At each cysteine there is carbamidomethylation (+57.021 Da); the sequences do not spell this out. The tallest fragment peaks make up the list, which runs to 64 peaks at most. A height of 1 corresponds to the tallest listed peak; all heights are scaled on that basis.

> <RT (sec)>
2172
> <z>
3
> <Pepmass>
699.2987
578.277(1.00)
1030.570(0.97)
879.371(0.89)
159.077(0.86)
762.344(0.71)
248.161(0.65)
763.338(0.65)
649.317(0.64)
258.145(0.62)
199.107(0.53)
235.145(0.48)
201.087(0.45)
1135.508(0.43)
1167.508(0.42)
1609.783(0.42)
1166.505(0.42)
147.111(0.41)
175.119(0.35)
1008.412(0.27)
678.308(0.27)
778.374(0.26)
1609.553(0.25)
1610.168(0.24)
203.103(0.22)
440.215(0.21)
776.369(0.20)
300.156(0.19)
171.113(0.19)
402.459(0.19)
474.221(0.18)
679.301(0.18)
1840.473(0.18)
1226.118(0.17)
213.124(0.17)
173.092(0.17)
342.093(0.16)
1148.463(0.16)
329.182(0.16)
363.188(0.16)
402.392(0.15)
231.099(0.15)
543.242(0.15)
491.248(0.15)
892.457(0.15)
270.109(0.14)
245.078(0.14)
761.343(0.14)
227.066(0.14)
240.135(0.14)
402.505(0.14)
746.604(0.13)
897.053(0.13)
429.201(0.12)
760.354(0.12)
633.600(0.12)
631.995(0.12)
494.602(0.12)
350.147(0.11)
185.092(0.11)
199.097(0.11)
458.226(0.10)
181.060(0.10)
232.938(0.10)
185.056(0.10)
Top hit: SAVAELDEDGTEDDASQDTK
Confidence in the match: secure, 99%
Mass error: +1.4 ppm | Explained intensity: 39% | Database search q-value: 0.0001 | Protein's organism: Schistosoma mansoni | Stretches of unproven order: S1-A2, L6-T11
Matched peaks:
ion	m/z
y5	578.28
y8	879.37
b2	159.08
y2	248.16
y6	649.32
b3	258.15
y1	147.11
y9	1008.41
b5-H2O	440.22
internal VAE	300.16
y4-NH3	474.22
y3-H2O^2	173.09
y11-H2O	1148.46
b4	329.18
y3	363.19
y4	491.25
b3-H2O	240.14
internal AELD	429.20
b5	458.23

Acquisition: Derived from Schistosoma mansoni. Proteins were subjected to digestion with trypsin.